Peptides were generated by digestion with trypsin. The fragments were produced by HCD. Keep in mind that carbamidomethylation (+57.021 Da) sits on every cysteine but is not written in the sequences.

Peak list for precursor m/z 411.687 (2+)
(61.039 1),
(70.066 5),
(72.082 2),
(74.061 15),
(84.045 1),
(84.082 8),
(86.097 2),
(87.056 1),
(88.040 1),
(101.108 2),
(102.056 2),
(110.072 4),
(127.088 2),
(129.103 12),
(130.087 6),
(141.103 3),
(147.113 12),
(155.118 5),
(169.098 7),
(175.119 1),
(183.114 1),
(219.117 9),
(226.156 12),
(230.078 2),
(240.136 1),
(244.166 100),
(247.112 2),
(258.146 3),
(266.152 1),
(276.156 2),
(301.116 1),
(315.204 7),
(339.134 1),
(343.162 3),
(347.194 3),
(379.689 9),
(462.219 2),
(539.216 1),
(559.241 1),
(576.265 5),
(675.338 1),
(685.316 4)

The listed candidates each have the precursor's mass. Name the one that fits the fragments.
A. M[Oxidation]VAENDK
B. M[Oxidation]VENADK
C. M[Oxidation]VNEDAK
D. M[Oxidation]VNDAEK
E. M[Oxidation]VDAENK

D, peptide M[Oxidation]VNDAEK.

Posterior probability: 99%
Assignments: 129.103 -> y1-H2O, 147.113 -> y1, 219.117 -> a2, 379.689 -> prec-CH4SO(2+), 84.082 -> immonium K-NH3, 130.087 -> y1-NH3, 576.265 -> y5, 347.194 -> y3, 258.146 -> y2-H2O, 72.082 -> immonium V, 276.156 -> y2, 102.056 -> immonium E, 101.108 -> immonium K, 462.219 -> y4, 247.112 -> b2, 183.114 -> b2-CH4SO, 88.040 -> immonium D, 84.045 -> immonium E-H2O, 675.338 -> y6, 559.241 -> y5-NH3, 87.056 -> immonium N